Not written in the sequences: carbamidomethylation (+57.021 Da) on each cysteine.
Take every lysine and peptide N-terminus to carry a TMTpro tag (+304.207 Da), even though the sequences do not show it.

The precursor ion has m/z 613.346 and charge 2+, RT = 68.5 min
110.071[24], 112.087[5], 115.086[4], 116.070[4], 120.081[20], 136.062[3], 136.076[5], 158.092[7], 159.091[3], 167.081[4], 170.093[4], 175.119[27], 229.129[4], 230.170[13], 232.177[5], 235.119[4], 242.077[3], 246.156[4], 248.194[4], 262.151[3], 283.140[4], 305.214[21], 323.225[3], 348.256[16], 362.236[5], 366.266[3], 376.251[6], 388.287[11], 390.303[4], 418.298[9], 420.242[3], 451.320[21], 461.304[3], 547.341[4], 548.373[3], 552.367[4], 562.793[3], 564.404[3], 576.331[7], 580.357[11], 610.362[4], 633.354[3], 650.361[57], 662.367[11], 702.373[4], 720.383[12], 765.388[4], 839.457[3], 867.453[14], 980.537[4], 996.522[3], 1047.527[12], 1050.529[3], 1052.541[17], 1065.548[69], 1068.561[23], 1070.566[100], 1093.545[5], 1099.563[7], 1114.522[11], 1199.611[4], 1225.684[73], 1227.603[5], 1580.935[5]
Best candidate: GVDGSFLAR
ID confidence: high
Other candidates: none
Modifications: only the fixed ones
Chemical formula: C48[13C]7H89N13[15N]2O16
Calculated monoisotopic mass: 1224.6787 Da
Explained intensity: 37%
Backbone bonds with an ion: 8 of 8
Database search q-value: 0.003
From protein: Tyrosine-protein phosphatase non-receptor type 11 (Ptpn11, P41499)
Residues: 24-32
Order not fixed by the main ion series: none
Matched peaks:
| m/z | ion |
|---|---|
| 175.119 | y1 |
| 246.156 | y2 |
| 650.361 | y6 |
| 765.388 | y7 |
| 362.236 | b1 |
| 461.304 | b2 |
| 576.331 | b3 |
| 633.354 | b4 |
| 720.383 | b5 |
| 867.453 | b6 |
| 980.537 | b7 |
| 158.092 | y1-NH3 |
| 229.129 | y2-NH3 |
| 702.373 | b5-H2O |
| 839.457 | a6 |
| 1225.684 | parent |
| 112.087 | imm R-NH3 |
| 120.081 | imm F |
| 305.214 | tag ion |

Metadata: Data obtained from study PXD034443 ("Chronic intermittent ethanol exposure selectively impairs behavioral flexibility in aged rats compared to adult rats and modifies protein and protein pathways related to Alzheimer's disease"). The sample material stems from Rattus norvegicus. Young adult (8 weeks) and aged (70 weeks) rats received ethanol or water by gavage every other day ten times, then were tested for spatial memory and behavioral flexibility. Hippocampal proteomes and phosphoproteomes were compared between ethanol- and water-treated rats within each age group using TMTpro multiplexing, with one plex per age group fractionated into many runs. Experimental condition: material: hippocampus; time: aged (70 weeks old at start); extract: phosphopeptide enrichment; tmt mix: ethanol gavage and water gavage rats; fraction: 5. The protease here was trypsin. For these measurements the instrument was Q Exactive HF.